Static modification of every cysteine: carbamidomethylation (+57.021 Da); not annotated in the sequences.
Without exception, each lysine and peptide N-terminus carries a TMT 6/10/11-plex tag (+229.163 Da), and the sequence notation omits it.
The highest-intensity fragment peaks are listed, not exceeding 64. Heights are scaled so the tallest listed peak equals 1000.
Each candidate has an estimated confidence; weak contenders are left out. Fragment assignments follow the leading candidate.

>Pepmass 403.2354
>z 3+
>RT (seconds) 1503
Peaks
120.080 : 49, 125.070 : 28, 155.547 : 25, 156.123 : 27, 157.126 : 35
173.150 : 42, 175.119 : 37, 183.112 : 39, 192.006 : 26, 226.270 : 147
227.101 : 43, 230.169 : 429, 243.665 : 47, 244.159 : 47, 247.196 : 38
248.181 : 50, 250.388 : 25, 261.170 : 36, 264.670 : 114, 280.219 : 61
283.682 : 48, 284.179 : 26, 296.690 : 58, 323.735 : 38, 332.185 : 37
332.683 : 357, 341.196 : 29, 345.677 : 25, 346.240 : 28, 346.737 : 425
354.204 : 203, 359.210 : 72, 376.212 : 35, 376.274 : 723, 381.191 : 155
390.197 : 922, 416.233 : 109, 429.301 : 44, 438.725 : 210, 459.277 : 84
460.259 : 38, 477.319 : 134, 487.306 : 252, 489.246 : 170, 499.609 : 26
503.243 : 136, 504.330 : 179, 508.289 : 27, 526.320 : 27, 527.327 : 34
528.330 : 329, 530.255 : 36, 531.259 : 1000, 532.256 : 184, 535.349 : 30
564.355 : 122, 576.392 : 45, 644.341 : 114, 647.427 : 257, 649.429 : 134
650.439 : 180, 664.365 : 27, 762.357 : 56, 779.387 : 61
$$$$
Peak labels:
230.169 → cleaved tag
359.210 → b1
376.274 → y1
416.233 → b2
477.319 → y2
531.259 → b3
564.355 → y3
644.341 → b4
Call: EGDLSTK
Probability: 98%
PTMs: only the fixed ones; Calculated monoisotopic mass: 1206.6862 Da; Precursor mass error: -1.5 ppm; Cleavages seen: 6 of 6

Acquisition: The sample originates from Homo sapiens. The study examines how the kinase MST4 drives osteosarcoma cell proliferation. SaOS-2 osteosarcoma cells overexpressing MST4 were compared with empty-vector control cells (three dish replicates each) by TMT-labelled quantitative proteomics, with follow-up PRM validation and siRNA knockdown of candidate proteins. The peptides result from digestion with trypsin. Fragmentation: HCD; instrument: Orbitrap Fusion.